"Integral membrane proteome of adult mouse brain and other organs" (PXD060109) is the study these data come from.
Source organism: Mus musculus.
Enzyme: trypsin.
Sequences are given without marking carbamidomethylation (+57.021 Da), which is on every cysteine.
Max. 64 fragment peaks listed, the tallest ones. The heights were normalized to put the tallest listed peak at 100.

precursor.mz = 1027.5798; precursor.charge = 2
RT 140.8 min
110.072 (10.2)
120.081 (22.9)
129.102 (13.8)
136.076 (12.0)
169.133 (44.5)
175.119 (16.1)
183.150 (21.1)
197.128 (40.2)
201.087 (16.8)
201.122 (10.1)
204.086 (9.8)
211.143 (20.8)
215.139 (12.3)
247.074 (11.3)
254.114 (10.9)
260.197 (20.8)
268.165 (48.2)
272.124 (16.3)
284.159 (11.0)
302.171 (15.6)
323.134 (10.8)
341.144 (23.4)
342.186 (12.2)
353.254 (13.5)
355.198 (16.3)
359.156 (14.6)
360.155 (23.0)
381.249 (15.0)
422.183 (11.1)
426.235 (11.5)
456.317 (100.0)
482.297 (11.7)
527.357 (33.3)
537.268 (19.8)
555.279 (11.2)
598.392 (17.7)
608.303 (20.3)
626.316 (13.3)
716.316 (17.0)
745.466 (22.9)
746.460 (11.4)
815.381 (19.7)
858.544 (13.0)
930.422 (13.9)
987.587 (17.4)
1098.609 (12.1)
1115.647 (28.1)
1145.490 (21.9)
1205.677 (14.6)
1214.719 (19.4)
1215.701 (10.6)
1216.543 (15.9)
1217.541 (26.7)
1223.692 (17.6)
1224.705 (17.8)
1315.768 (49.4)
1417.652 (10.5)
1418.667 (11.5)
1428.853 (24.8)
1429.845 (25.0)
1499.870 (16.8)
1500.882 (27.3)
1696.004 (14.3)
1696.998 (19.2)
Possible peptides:
1. EAASPVAITVQELFAAPVLK [very high, 99%]
Elemental formula: C95H156N22O28
Calculated mass: 2053.1459 Da
Matched intensity: 68%
Bonds covered: 15 of 19
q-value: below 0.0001
Taxon: Mus musculus
Precursor neutral mass: 2053.145 Da
Matched peaks: 120.081: imm(F) | 129.102: y1-H2O | 169.133: PV-CO internal | 197.128: PV internal | 201.087: b2 | 201.122: TV internal | 215.139: IT internal | 254.114: b3-H2O | 260.197: y2 | 268.165: PVA internal | 272.124: b3 | 284.159: SPV internal | 341.144: b4-H2O | 355.198: ASPV internal | 359.156: b4 | 381.249: PVAI internal | 456.317: y4 | 482.297: PVAIT internal | 527.357: y5 | 537.268: b6-H2O | 555.279: b6 | 598.392: y6 | 608.303: b7-H2O | 626.316: b7 | 745.466: y7 | 858.544: y8 | 987.587: y9 | 1098.609: y10-NH3 | 1115.647: y10 | 1214.719: y11 | 1315.768: y12 | 1428.853: y13 | 1429.845: y13 isotope | 1499.870: y14 | 1500.882: y14 isotope | 1696.004: y16 | 1696.998: y16 isotope